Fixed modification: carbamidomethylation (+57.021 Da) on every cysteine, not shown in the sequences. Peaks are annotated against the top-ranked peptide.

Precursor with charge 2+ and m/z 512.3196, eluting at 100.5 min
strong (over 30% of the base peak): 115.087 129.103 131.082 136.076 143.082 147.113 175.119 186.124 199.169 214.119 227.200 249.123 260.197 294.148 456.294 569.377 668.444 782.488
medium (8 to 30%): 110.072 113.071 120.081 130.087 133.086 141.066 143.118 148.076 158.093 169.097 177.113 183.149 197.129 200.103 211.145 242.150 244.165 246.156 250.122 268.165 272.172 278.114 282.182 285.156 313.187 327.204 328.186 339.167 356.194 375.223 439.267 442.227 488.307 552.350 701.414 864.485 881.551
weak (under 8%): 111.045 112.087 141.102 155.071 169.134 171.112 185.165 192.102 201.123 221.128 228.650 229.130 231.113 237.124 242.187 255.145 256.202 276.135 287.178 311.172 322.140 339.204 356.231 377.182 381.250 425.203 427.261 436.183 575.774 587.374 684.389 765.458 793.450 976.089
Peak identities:
y1 +R: 175.119
y2 +A: 246.156
y4 +PL: 456.294
y5 +L: 569.377
y6 +V: 668.444
y7 +N: 782.488
y8 +V: 881.551
b2 +AA: 143.082
b3 +V: 242.150
b4 +N: 356.194
y1-NH3: 158.093
y2-NH3: 229.130
y4-NH3: 439.267
y5-NH3: 552.350
y7-NH3: 765.458
b4-NH3: 339.167
a2: 115.087
internal PLA: 282.182
internal AVN: 285.156
internal VNV: 313.187
internal NVL: 327.204
imm(R-NH3): 112.087
Putative peptide: AAVNVLPLAR
Conf.: 99%
Intensity explained: 37%
Backbone bonds with an ion: 7 of 9
Protein's organism: Canis lupus
Cleavage: one end was not made by the enzyme
Order taken from the database: P7-L8

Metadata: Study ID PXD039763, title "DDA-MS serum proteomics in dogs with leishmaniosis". organism=Canis lupus familiaris. The sample: material: serum; extract: SCX elution 100 mM NH4HCO3. Digestion was done with trypsin. Acquired on Q Exactive.